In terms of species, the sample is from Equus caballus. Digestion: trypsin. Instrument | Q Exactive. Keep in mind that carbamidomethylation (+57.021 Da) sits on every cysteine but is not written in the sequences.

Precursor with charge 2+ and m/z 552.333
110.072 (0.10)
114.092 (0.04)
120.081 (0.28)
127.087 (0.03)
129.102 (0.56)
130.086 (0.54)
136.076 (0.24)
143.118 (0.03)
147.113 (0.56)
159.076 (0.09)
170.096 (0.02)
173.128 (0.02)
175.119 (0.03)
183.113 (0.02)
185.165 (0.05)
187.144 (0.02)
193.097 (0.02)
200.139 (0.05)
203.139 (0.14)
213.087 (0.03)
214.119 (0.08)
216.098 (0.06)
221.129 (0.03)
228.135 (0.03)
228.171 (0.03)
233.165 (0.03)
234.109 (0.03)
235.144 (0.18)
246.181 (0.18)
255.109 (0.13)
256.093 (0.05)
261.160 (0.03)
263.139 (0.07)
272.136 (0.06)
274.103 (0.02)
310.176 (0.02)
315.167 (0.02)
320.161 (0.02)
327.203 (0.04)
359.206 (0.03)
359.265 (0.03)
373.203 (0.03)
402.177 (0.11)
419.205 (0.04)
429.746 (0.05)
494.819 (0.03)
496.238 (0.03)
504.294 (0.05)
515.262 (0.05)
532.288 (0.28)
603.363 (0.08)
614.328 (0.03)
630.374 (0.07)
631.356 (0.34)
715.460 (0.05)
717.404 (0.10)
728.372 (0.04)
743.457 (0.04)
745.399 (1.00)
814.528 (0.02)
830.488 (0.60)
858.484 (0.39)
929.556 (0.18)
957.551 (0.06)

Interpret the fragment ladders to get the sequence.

Taking the precursor at m/z 552.333 with its charge of 2+, we get a neutral mass of 1102.651 Da.

The y-ion series, read from the C-terminus, with a start of 19.018 (water plus a proton):
y1 147.113: +128.095 = K
y2 246.181: +99.068 = V
y3 359.265: +113.084 = L/I
From the last y ion to the whole peptide (MH+): 744.39 = unidentified residues

b ions read from the N-terminal end; the starting point is a proton (1.007):
b2 272.136: +271.129 = a gap consistent with D + R
b3 419.205: +147.069 = F
b4 532.288: +113.083 = L/I
b5 631.356: +99.068 = V
b6 745.399: +114.043 = N
b7 858.484: +113.085 = L/I
b8 957.551: +99.067 = V
Step from the final b ion to the whole peptide (MH+ - H2O): 128.10 = K

These singly charged ions give only part of the sequence: [271.129]FLVNLVK. I and L are not distinguished.

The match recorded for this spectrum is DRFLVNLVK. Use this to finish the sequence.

Gap 271.129 -> DR (271.128)
Its calculated mass is 1102.650 Da, and the precursor gives 1102.651.

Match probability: 99%
Matched peaks:
745.399  b6
830.488  a7
129.102  y1-H2O
147.113  y1
130.086  y1-NH3
858.484  b7
631.356  b5
120.081  imm(F)
532.288  b4
246.181  y2
929.556  a8
255.109  b2-NH3
402.177  b3-NH3
717.404  a6
214.119  int VN
603.363  a5
957.551  b8
272.136  b2
515.262  b4-NH3
504.294  a4
200.139  int NL-CO
429.746  b7^2
419.205  b3
327.203  int LVN
728.372  b6-NH3
228.171  y2-H2O
228.135  int NL
233.165  int FL-CO
494.819  y8^2
261.160  int FL
359.265  y3
373.203  b6^2
614.328  b5-NH3